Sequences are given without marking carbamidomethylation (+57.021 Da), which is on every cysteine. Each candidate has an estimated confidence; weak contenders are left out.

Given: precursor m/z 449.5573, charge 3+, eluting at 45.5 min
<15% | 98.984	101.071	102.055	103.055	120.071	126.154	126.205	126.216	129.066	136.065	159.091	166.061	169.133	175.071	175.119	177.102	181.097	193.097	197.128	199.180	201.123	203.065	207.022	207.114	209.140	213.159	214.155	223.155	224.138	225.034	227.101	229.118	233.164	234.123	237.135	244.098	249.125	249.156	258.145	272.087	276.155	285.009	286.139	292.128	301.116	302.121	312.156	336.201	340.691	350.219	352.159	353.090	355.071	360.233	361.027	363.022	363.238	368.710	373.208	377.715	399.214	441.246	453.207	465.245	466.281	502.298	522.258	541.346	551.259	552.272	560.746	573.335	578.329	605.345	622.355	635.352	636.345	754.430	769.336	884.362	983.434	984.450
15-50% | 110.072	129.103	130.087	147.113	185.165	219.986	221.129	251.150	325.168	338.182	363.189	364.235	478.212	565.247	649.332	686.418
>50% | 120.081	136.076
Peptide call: ILHVDGFSDSEK (99%)
Modifications: none; Bonds covered: 10 of 11; Organism: Drosophila melanogaster; Measured neutral mass: 1345.650 Da; Order taken from the database: none
Annotation: {"102.055": "imm. E", "110.072": "imm. H", "120.081": "imm. F", "129.103": "y1-18", "130.087": "y1-17", "147.113": "y1", "199.180": "a2", "258.145": "y2-18", "276.155": "y2", "292.128": "internal GFS", "350.219": "internal LHV", "352.159": "internal HVD", "363.189": "y3", "364.235": "b3", "465.245": "internal LHVD", "478.212": "y4", "560.746": "y10^2", "565.247": "y5", "578.329": "b5", "635.352": "b6", "769.336": "y7", "884.362": "y8", "983.434": "y9"}

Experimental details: Sample species: Drosophila melanogaster. Sample conditions: material: flight muscle. Enzyme: trypsin. Instrument = Q Exactive HF; fragmentation = HCD.